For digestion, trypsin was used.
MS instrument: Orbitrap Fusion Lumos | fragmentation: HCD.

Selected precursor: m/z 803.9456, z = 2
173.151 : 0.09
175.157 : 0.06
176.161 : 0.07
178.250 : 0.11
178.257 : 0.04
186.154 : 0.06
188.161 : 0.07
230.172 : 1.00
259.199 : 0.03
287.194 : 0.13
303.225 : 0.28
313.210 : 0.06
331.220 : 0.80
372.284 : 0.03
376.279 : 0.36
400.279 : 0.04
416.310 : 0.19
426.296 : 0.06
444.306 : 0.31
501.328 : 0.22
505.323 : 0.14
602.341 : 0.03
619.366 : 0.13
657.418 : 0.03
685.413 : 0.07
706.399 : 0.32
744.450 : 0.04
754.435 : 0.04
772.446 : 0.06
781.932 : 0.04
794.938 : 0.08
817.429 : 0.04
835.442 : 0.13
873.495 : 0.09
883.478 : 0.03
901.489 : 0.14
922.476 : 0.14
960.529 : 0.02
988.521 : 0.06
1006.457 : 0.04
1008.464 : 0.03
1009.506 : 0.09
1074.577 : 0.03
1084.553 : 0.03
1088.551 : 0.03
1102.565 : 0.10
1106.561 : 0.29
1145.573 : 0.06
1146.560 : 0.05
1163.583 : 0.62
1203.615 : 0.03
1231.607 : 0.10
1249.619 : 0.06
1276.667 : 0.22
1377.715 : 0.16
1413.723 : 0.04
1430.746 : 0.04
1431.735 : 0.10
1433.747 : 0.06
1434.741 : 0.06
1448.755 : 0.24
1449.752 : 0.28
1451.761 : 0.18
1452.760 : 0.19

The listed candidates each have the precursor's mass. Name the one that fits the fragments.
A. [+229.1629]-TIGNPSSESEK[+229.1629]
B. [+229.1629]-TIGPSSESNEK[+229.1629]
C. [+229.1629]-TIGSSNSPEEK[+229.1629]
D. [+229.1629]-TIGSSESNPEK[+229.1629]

Choice B, [+229.1629]-TIGPSSESNEK[+229.1629].

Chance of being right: 99%
Fragment matches: 230.172 (tag ion) | 331.220 (b1) | 1163.583 (y9) | 376.279 (y1) | 706.399 (y4) | 444.306 (b2) | 1106.561 (y8) | 303.225 (a1) | 1276.667 (y10) | 501.328 (b3) | 416.310 (a2) | 922.476 (y6) | 505.323 (y2) | 901.489 (b7) | 619.366 (y3) | 835.442 (y5) | 1102.565 (b9) | 1231.607 (b10) | 1009.506 (y7) | 873.495 (a7) | 794.938 (prec-H2O++) | 685.413 (b5) | 988.521 (b8) | 772.446 (b6) | 1145.573 (y9-H2O) | 426.296 (b2-H2O) | 1146.560 (y9-NH3) | 744.450 (a6) | 817.429 (y5-H2O) | 754.435 (b6-H2O) | 1088.551 (y8-H2O) | 602.341 (y3-NH3) | 1074.577 (a9) | 1084.553 (b9-H2O) | 1203.615 (a10) | 883.478 (b7-H2O) | 657.418 (a5) | 960.529 (a8)